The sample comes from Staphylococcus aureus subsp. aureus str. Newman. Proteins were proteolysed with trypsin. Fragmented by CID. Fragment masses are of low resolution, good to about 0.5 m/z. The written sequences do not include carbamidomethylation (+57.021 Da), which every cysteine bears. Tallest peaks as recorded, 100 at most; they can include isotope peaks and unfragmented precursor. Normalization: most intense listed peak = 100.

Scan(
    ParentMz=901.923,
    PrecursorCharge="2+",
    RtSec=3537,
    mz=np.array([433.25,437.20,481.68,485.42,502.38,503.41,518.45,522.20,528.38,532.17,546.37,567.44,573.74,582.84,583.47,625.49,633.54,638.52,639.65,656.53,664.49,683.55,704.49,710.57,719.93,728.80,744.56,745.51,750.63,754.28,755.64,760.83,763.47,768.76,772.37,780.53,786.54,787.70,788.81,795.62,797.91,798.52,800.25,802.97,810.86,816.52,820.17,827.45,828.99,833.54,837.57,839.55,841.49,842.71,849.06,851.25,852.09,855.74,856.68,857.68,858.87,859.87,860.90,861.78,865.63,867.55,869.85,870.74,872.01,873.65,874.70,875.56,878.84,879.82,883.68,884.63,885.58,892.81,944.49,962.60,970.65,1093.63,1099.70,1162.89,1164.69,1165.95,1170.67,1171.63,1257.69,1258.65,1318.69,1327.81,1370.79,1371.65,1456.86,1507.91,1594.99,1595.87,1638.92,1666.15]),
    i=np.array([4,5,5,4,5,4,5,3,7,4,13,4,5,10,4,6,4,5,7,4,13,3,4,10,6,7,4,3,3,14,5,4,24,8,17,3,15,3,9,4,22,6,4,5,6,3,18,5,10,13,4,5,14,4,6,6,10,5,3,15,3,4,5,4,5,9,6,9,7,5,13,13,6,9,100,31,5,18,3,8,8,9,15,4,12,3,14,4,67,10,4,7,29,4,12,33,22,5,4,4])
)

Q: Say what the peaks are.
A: 710.57 [y6], 841.49 [y7 +M], 970.65 [y8 +E], 1099.70 [y9 +E], 1170.67 [y10 +A], 1257.69 [y11 +S], 1370.79 [y12 +L], 1507.91 [y13 +H], 1594.99 [y14 +S], 433.25 [b4], 546.37 [b5 +L], 633.54 [b6 +S], 704.49 [b7 +A], 833.54 [b8 +E], 962.60 [b9 +E], 1093.63 [b10 +M], 1164.69 [b11 +A], 1327.81 [b12 +Y], 664.49 [b12^2+], 1456.86 [b13 +E], 828.99 [b15^2+ +SL], 528.38 [b5-18], 944.49 [b9-18], 1638.92 [b15-18], 518.45 [a5], 1171.63 [y10 13C], 1258.65 [y11 13C], 1371.65 [y12 13C], 1595.87 [y14 13C]

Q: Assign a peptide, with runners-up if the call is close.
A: HASHLSAEEMAYESLK
Assignment confidence: very strong

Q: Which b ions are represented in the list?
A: b4, b5, b6, b7, b8, b9, b10, b11, b12, b13 and b15.

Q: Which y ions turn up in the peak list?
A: y6, y7, y8, y9, y10, y11, y12, y13 and y14.

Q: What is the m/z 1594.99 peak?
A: m/z 1594.99 is identified as y14, representing the last 14 residues (SHLSAEEMAYESLK), charge 1+.

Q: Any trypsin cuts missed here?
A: No missed cleavages.